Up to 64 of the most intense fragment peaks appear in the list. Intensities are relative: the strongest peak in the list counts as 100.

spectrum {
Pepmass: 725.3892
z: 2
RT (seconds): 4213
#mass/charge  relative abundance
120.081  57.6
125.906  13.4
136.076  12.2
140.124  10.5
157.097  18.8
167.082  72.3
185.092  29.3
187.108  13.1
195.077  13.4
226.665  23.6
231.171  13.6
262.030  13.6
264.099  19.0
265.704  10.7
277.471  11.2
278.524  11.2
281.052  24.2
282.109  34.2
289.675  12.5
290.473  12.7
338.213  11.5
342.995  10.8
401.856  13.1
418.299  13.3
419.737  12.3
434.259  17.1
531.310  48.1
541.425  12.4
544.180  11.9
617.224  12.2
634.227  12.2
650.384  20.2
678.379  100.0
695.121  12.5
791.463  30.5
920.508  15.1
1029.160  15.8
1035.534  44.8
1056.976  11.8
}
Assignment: (tmtpro)-PEFLEDPSVL
How sure: almost certain, 99%
Chemical formula: C61[13C]7H105N11[15N]2O21; Mass error: -5.9 ppm; Backbone bonds with an ion: 6 of 9; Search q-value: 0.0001; Observed mass: 1448.764 Da; Cleavage: one end was not made by the enzyme
Assignments: 120.081: imm(F), 231.171: y2, 531.310: b2, 650.384: a3, 678.379: b3, 791.463: b4, 920.508: b5, 1035.534: b6

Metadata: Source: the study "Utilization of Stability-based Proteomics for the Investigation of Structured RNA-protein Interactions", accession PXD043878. The sample was obtained from Homo sapiens. Recorded for this sample: strain: LNCaP; material: nuclear lysate. Proteins were cut into peptides with trypsin. Data were collected with HCD fragmentation on Orbitrap Exploris 480.